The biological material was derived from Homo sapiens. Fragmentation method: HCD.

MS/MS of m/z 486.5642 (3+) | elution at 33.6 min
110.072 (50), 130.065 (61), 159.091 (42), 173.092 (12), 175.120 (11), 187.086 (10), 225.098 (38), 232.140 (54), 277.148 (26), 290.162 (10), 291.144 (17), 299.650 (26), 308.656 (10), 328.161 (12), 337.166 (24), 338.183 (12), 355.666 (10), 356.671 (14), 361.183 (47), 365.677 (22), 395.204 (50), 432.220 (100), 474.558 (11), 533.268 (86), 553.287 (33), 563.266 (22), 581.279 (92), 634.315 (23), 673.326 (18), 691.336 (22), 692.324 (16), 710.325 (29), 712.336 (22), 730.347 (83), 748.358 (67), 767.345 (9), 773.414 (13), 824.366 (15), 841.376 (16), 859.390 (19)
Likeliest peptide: HSLGWEGGTTAEGR (prob. 99%)
Calculated monoisotopic mass: 1456.6695 Da; Precursor error: +0.9 ppm; Matched intensity: 81%; Order not shown by the fragments: H1-S2
Peak annotations:
110.072 → imm. H
159.091 → imm. W
173.092 → int. TA
175.120 → y1
225.098 → b2
232.140 → y2
291.144 → b5++
308.656 → y6-H2O++
337.166 → y7-H2O++
338.183 → b3
355.666 → b6++
361.183 → y3
365.677 → y8-H2O++
395.204 → b4
432.220 → y4
533.268 → y5
553.287 → a5
563.266 → b5-H2O
581.279 → b5
634.315 → y6
673.326 → y7-H2O
691.336 → y7
710.325 → b6
730.347 → y8-H2O
748.358 → y8
767.345 → b7
824.366 → b8
859.390 → y9-H2O